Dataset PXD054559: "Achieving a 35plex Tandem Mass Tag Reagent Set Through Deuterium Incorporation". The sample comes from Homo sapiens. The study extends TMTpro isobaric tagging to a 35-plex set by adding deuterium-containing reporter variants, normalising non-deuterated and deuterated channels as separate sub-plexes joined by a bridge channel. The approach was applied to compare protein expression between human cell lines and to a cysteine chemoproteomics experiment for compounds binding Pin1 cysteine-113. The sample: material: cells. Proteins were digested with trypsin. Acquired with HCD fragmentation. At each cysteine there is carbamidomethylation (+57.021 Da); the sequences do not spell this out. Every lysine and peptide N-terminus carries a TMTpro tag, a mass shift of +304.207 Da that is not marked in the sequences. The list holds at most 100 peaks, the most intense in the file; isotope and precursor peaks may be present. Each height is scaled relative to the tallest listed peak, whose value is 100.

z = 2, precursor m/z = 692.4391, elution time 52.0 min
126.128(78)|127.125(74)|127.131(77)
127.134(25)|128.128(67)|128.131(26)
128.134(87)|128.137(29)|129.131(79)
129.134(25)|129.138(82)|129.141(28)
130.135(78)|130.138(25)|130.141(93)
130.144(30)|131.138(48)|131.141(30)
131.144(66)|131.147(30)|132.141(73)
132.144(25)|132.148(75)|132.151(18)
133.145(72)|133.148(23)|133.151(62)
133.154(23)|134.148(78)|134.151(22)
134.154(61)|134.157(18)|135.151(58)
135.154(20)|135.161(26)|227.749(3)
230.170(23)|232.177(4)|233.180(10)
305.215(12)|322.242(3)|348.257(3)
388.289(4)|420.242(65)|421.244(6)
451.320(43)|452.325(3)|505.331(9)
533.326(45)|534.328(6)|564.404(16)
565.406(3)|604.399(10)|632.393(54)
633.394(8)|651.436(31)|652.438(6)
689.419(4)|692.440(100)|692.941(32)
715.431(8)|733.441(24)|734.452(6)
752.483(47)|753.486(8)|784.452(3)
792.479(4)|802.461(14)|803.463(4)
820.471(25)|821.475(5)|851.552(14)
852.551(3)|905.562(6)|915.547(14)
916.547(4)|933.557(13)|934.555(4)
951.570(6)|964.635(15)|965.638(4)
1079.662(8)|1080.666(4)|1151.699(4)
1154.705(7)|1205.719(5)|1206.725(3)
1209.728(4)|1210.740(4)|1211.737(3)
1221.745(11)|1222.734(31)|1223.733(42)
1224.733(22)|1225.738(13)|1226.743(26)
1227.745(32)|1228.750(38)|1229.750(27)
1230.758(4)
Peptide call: DLVTSLK [99%]
Molecular formula: C50[13C]14H112N10[15N]4O18
Theoretical neutral mass: 1382.8630 Da
Mass error: +0.5 ppm
Bond coverage: 6 of 6
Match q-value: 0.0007
Taxon: Homo sapiens
Residues the ladder does not order: none
Fragment ions:
m/z 451.32: y1 +K
m/z 564.40: y2 +L
m/z 651.44: y3 +S
m/z 752.48: y4 +T
m/z 851.55: y5 +V
m/z 964.64: y6 +L
m/z 420.24: b1 +D
m/z 533.33: b2 +L
m/z 632.39: b3 +V
m/z 733.44: b4 +T
m/z 820.47: b5 +S
m/z 933.56: b6 +L
m/z 715.43: b4-H2O
m/z 802.46: b5-H2O
m/z 915.55: b6-H2O
m/z 505.33: a2
m/z 604.40: a3
m/z 792.48: a5
m/z 905.56: a6
m/z 692.44: prec 2+
m/z 305.22: intact tag
m/z 126.13: tag reporter
m/z 127.13: tag reporter
m/z 127.13: tag reporter
m/z 127.13: tag reporter
m/z 128.13: tag reporter
m/z 128.13: tag reporter
m/z 128.13: tag reporter
m/z 128.14: tag reporter
m/z 129.13: tag reporter
m/z 129.13: tag reporter
m/z 129.14: tag reporter
m/z 129.14: tag reporter
m/z 130.14: tag reporter
m/z 130.14: tag reporter
m/z 130.14: tag reporter
m/z 130.14: tag reporter
m/z 131.14: tag reporter
m/z 131.14: tag reporter
m/z 131.14: tag reporter
m/z 131.15: tag reporter
m/z 132.14: tag reporter
m/z 132.14: tag reporter
m/z 132.15: tag reporter
m/z 132.15: tag reporter
m/z 133.15: tag reporter
m/z 133.15: tag reporter
m/z 133.15: tag reporter
m/z 133.15: tag reporter
m/z 134.15: tag reporter
m/z 134.15: tag reporter
m/z 134.15: tag reporter
m/z 134.16: tag reporter
m/z 135.15: tag reporter
m/z 135.15: tag reporter
m/z 135.16: tag reporter
m/z 421.24: b1 isotope
m/z 452.33: y1 isotope
m/z 534.33: b2 isotope
m/z 565.41: y2 isotope
m/z 633.39: b3 isotope
m/z 652.44: y3 isotope
m/z 692.94: prec 2+ isotope
m/z 753.49: y4 isotope
m/z 803.46: b5-H2O isotope
m/z 821.48: b5 isotope
m/z 852.55: y5 isotope
m/z 916.55: b6-H2O isotope
m/z 934.56: b6 isotope
m/z 965.64: y6 isotope